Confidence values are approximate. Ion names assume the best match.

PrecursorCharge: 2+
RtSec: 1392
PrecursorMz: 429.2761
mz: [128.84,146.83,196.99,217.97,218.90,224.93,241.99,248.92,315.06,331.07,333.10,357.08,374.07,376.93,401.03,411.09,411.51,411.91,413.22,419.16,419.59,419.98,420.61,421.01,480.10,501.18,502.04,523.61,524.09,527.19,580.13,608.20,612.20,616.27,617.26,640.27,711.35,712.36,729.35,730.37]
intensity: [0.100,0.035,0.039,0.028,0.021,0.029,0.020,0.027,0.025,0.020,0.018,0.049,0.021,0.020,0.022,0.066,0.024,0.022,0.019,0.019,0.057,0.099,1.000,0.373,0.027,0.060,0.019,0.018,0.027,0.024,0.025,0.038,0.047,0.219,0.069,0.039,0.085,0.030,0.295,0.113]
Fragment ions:
y2 217.97
y3 331.07
y5 501.18
y6 616.27
y7 729.35
b2 241.99
b3 357.08
b5 527.19
b6 640.27
b7 711.35
y1-H2O 128.84
b4-NH3 411.09
precursor-H2O++ 420.61
precursor-NH3++ 421.01
y5 13C 502.04
y6 13C 617.26
y7 13C 730.37
Peptide: KIDAVIAK
P(correct): 95%
Mods: none
Error: -0.6 ppm
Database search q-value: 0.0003
Precursor neutral mass: 856.538 Da
Stretches of unproven order: A4-V5

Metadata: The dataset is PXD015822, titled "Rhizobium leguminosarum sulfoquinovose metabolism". This one is from Rhizobium cf. leguminosarum. Recorded for this sample: material: whole cell lysate; treatment: sulfoquinovose. Digestion was done with trypsin. Instrument: LTQ Orbitrap Elite, CID. Fragment masses are of low resolution, good to about 0.5 m/z.